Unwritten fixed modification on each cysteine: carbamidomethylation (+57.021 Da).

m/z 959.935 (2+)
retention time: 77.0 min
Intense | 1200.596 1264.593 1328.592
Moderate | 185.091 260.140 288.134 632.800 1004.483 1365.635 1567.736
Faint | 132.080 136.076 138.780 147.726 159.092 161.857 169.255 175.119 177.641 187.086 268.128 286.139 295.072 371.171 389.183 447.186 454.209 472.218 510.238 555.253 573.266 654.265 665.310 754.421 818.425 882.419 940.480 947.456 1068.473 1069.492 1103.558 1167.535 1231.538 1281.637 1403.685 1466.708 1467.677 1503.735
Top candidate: TWTTTPYGESNLM[Oxidation]M[Oxidation]VR
Confidence in the match: fairly high, 90%
Formula: C82H127N21O28S2; Monoisotopic mass: 1917.8601 Da; Protein match: Uncharacterized protein (MEDL_60639, A0A8S3UTK3); Residues: 242-257; Species: Mytilus edulis; Order taken from the database: T1-W2, G8-E9, S10-V15
Assignments: 136.08 is immonium Y, 159.09 is immonium W, 175.12 is y1, 260.14 is a2, 288.13 is b2, 371.17 is b3-H2O, 389.18 is b3, 447.19 is PYGE internal, 472.22 is b4-H2O, 573.27 is b5-H2O, 882.42 is y7, 947.46 is y8-CH4SO, 1004.48 is y9-CH4SO, 1068.47 is y9, 1231.54 is y10, 1264.59 is y11-CH4SO, 1328.59 is y11, 1567.74 is y14-CH4SO

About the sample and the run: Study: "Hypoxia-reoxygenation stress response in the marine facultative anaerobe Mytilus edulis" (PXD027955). Taxon: Mytilus edulis. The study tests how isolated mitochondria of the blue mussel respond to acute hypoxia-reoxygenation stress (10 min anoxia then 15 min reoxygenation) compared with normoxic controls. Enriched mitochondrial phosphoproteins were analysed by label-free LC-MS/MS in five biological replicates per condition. Experimental condition: material: digestive gland mitochondria; extract: phosphoprotein enrichment; treatment: normoxic control. The proteins had been digested by trypsin. Run on Q Exactive.